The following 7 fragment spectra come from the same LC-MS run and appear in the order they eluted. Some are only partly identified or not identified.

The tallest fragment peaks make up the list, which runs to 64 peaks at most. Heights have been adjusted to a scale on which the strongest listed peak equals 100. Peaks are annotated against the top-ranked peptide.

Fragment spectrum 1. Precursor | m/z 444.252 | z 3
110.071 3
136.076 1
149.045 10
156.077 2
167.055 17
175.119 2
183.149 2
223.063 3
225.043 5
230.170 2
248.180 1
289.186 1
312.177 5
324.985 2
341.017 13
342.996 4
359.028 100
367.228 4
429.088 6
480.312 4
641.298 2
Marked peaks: 175.119 is y1, 312.177 is y2, 641.298 is y5, 367.228 is b1, 480.312 is b2, 289.186 is b3^2, 110.071 is immonium H, 230.170 is whole tag
Proposed sequence: [TMT6plex]-HIPIVN[Deamidated]DHR
Estimated probability: 85%
Alternative assignments: other [15%]
Elemental formula: C56[13C]4H96N17[15N]O16; Calculated mass: 1329.7356 Da; Bond coverage: 6 of 8; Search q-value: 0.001; Precursor neutral mass: 1329.734 Da

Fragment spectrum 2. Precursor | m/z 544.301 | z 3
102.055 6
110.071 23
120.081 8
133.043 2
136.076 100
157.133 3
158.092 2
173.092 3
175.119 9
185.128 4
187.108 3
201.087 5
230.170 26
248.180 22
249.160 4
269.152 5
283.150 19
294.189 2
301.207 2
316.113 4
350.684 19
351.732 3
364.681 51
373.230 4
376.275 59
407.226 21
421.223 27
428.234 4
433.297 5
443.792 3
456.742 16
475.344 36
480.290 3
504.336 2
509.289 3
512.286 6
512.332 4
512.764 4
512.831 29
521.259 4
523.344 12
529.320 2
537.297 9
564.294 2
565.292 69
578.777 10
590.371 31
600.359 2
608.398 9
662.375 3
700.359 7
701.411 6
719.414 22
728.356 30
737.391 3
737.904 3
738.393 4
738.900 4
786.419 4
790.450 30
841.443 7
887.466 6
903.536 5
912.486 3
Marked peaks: 376.275 is y1, 475.344 is y2, 590.371 is y3, 719.414 is y4, 790.450 is y5, 903.536 is y6, 428.234 is b2, 565.292 is b3, 283.150 is b3^2, 728.356 is b4, 364.681 is b4^2, 841.443 is b5, 421.223 is b5^2, 912.486 is b6, 456.742 is b6^2, 521.259 is b7^2, 578.777 is b8^2, 537.297 is a3, 700.359 is a4, 157.133 is int(LA-28), 173.092 is int(AE-28), 185.128 is int(LA), 201.087 is int(AE), 316.113 is int(AED), 102.055 is immonium E, 110.071 is immonium H, 136.076 is immonium Y, 230.170 is whole tag
Proposed sequence: [TMT6plex]-ES[Dehydrated]HYLAEDVK[TMT6plex]
Estimated probability: 55%
Alternative assignments: [TMT6plex]-E[Dehydrated]SHYLAEDVK[TMT6plex] [35%]
These differ only in where the modification sits.
Precursor neutral mass: 1629.881 Da

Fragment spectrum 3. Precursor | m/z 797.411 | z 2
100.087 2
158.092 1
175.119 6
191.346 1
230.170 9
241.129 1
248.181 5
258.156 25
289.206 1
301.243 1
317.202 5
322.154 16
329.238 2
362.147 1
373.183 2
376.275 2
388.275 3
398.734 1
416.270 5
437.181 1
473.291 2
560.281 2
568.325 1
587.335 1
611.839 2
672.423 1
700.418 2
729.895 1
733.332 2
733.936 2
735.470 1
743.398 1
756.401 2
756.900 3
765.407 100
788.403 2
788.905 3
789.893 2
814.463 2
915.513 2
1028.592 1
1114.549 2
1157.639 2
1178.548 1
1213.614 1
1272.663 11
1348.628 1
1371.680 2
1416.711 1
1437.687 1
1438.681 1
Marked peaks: 175.119 is y1, 322.154 is y2, 437.181 is y3, 1178.548 is y11, 317.202 is b1, 416.270 is b2, 473.291 is b3, 587.335 is b5, 700.418 is b6, 814.463 is b7, 915.513 is b8, 1028.592 is b9, 1157.639 is b10, 1272.663 is b11, 158.092 is y1-17, 258.156 is y2-64, 373.183 is y3-64, 1114.549 is y11-64, 1213.614 is y12-64, 289.206 is a1, 388.275 is a2, 672.423 is a6, 765.407 is prec-64^2, 788.403 is prec-18^2, 230.170 is whole tag, 788.905 is prec-18^2+i
Proposed sequence: [TMT6plex]-SVGGGINTLEDM[Oxidation]R
Estimated probability: 99%
Elemental formula: C62[13C]4H113N18[15N]O24S; Calculated mass: 1592.8031 Da; Bond coverage: 11 of 12; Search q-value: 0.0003; Precursor neutral mass: 1592.807 Da

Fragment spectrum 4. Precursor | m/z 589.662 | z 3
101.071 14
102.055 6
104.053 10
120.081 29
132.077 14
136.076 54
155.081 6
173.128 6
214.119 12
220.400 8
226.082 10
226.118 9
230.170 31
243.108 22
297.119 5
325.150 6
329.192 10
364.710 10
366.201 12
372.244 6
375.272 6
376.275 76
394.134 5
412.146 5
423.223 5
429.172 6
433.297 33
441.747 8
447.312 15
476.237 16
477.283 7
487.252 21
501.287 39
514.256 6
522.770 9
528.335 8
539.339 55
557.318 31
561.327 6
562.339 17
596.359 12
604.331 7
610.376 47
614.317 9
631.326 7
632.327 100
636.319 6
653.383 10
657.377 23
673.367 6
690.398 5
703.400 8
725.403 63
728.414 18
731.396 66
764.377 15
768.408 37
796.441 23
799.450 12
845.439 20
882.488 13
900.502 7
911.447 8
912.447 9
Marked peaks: 376.275 is y1, 433.297 is y2, 596.359 is y3, 653.383 is y4, 768.408 is y5, 528.335 is b3, 657.377 is b4, 728.414 is b5, 799.450 is b6, 900.502 is b7, 882.488 is b7-18, 102.055 is immonium E, 136.076 is immonium Y, 230.170 is whole tag
Proposed sequence: [TMT6plex]-ANIEAATVN[Deamidated]GYGK[TMT6plex]
Estimated probability: 90%
Elemental formula: C72[13C]8H129N17[15N]2O25; Calculated mass: 1765.9616 Da; Bond coverage: 10 of 12; Precursor neutral mass: 1765.964 Da

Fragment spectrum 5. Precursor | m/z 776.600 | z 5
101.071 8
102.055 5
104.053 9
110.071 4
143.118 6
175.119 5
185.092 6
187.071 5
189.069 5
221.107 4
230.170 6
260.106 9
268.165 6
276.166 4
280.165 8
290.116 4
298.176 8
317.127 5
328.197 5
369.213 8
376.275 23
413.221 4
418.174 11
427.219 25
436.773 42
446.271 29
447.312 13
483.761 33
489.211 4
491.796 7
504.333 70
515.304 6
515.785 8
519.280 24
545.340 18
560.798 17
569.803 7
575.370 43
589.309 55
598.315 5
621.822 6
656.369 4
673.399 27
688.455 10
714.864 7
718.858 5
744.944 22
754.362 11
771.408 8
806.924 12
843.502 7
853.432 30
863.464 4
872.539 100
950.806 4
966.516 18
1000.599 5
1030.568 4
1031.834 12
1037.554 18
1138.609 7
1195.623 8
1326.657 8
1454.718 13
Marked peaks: 175.119 is y1, 276.166 is y2, 446.271 is y4, 545.340 is y5, 673.399 is y6, 843.502 is y8, 515.304 is b3, 1030.568 is b8, 515.785 is b8^2, 621.822 is b10^2, 714.864 is b11^2, 771.408 is b12^2, 806.924 is b13^2, 863.464 is b14^2, 656.369 is y6-17, 328.197 is y6-18^2, 101.071 is immonium Q, 102.055 is immonium E, 110.071 is immonium H, 230.170 is whole tag
Proposed sequence: [TMT6plex]-GLN[Deamidated]AHGIHPDWIALNNGTTHGLEAEGEGIQVGLTR picked at isotope +1
Estimated probability: 75%
Alternative assignments: other [25%]
Precursor neutral mass: 3877.964 Da (M+1 peak)

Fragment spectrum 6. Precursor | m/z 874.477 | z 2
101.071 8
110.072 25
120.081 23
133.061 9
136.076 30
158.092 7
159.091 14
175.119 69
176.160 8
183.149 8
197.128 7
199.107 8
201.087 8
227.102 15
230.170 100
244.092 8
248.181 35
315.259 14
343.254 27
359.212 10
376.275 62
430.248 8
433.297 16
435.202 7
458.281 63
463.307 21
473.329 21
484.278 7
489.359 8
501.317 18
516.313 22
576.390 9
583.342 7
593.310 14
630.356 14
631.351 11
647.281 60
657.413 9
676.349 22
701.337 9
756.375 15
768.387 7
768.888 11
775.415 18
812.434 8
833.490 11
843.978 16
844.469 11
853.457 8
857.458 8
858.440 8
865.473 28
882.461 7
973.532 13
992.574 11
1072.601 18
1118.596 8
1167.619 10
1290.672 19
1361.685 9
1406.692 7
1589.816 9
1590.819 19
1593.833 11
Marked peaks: 175.119 is y1, 501.317 is y4, 630.356 is y5, 973.532 is y8, 1072.601 is y9, 1290.672 is y10, 343.254 is b1, 458.281 is b2, 676.349 is b3, 775.415 is b4, 1118.596 is b7, 1361.685 is b9, 158.092 is y1-17, 315.259 is a1, 865.473 is prec-18^2, 159.091 is immonium W, 230.170 is whole tag
Proposed sequence: [TMT6plex]-LDW[Dioxidation]VTLEENVLR
Estimated probability: 90%
Elemental formula: C75[13C]4H127N18[15N]O25; Calculated mass: 1746.9355 Da; Bond coverage: 8 of 11; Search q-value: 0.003; Precursor neutral mass: 1746.939 Da

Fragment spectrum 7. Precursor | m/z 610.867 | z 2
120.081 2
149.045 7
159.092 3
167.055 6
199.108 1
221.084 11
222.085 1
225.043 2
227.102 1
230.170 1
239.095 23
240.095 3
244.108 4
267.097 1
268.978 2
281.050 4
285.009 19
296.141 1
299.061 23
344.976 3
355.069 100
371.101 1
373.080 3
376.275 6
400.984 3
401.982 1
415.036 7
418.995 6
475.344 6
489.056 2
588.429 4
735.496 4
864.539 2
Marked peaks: 376.275 is y1, 475.344 is y2, 588.429 is y3, 735.496 is y4, 864.539 is y5, 244.108 is b2, 120.081 is immonium F, 159.092 is immonium W, 230.170 is whole tag
Proposed sequence: WGLEFLVK[TMT6plex]
Estimated probability: 90%
Elemental formula: C58[13C]4H94N11[15N]O13; Calculated mass: 1219.7168 Da; Bond coverage: 6 of 7; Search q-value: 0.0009; Precursor neutral mass: 1219.719 Da

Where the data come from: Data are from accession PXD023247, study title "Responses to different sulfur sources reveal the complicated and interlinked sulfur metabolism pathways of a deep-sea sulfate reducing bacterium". This one is from Oceanidesulfovibrio marinus. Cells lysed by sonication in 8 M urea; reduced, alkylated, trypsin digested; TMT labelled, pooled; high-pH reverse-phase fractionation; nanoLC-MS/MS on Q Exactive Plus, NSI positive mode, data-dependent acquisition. Protease for the digest: trypsin. For these measurements the instrument was Q Exactive Plus and fragmentation was done by HCD.